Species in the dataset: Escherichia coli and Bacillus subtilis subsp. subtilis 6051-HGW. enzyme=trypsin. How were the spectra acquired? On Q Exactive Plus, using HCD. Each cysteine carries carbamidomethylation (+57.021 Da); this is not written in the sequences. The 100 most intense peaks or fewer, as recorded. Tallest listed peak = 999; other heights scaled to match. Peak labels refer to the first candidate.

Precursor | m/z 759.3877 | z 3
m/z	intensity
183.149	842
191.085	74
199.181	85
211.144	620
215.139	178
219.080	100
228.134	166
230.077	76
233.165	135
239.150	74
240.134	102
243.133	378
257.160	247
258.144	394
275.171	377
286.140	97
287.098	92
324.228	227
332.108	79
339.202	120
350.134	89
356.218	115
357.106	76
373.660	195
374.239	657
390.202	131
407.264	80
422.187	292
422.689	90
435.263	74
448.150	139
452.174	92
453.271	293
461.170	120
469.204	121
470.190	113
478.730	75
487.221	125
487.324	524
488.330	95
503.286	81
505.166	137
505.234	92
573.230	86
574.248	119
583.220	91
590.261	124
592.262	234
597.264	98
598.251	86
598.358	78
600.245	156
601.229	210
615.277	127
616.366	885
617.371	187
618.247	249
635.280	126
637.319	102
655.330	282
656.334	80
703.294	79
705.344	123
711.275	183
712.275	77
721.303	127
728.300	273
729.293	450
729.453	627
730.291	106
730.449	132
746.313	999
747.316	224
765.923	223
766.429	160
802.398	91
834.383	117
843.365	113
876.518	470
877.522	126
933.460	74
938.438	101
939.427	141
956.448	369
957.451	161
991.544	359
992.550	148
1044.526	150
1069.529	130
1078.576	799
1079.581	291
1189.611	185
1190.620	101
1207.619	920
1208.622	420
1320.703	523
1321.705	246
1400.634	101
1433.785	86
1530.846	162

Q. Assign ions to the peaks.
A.
ion	m/z
PL-CO internal	183.15
a2	191.09
PL internal	211.14
IE-CO internal	215.14
b2	219.08
VQ internal	228.13
ND internal	230.08
IE internal	243.13
y2-H2O	257.16
y2-NH3	258.14
y2	275.17
DGL internal	286.14
NDG internal	287.10
PLI internal	324.23
ESD internal	332.11
LQP internal	339.20
SDF internal	350.13
LIE internal	356.22
y3	374.24
FIE internal	390.20
b4	448.15
PLIE internal	453.27
y4	487.32
y4 isotope	488.33
FIEI internal	503.29
b5	505.17
y5-H2O	598.36
b6-H2O	600.25
b6-NH3	601.23
y5	616.37
y5 isotope	617.37
PLIESD internal	655.33
PLIESD internal isotope	656.33
b7-H2O	728.30
b7-NH3	729.29
y6	729.45
b7-NH3 isotope	730.29
b7	746.31
b7 isotope	747.32
y13(2+)	765.92
y13(2+) isotope	766.43
b8	843.37
y7	876.52
y7 isotope	877.52
b9-H2O	938.44
b9-NH3	939.43
b9	956.45
b9 isotope	957.45
y8	991.54
y8 isotope	992.55
b10	1069.53
y9	1078.58
y9 isotope	1079.58
y10-H2O	1189.61
y10-H2O isotope	1190.62
y10	1207.62
y10 isotope	1208.62
y11	1320.70
y11 isotope	1321.71
b13	1400.63
y12	1433.79
y13	1530.85

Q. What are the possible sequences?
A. MSNDGLQPLIESDFIEIVQK (confidence 0.99)

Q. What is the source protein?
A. D-3-phosphoglycerate dehydrogenase (serA, P35136, Bacillus subtilis), residues 10 to 29.